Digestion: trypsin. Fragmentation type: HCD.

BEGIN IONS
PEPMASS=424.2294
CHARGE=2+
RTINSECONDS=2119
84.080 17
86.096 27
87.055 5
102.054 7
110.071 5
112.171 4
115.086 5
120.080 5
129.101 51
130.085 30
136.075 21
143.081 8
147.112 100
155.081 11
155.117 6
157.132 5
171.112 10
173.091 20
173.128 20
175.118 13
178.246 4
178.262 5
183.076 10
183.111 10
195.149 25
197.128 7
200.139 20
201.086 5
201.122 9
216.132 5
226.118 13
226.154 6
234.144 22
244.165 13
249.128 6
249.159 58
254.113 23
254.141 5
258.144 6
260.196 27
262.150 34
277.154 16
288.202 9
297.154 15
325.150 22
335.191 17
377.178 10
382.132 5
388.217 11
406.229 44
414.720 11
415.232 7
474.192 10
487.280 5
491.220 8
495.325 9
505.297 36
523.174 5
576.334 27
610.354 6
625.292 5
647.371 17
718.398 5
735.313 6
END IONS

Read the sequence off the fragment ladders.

The precursor at m/z 424.2294 with charge 2+ has a neutral mass of 846.444 Da.

In the y series, reading runs from the C-terminus and begins at water plus a proton (19.018):
y1 147.112: +128.094 = K
y2 234.144: +87.032 = S
y3 335.191: +101.047 = T
y4 406.229: +71.038 = A
y5 505.297: +99.068 = V
y6 576.334: +71.037 = A
y7 647.371: +71.037 = A
Step from the last y ion to MH+: 200.08 = a mass that would fit A + E, or C + P

Result: {200.08}AAVATSK, incomplete where a mass is shown.

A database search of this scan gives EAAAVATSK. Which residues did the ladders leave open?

EA accounts for the 200.08 gap (calc. 200.080).
Whole peptide: calculated 846.445 Da, measured 846.444.

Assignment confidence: 99%
Assigned peaks:
84.080	imm(K-NH3)
102.054	a1
115.086	internal AA-CO
129.101	y1-H2O
130.085	y1-NH3
143.081	internal AA
147.112	y1
171.112	internal AV
173.091	a2
183.076	b2-H2O
201.086	b2
216.132	y2-H2O
234.144	y2
254.113	b3-H2O
325.150	b4-H2O
335.191	y3
388.217	y4-H2O
406.229	y4
505.297	y5
576.334	y6
647.371	y7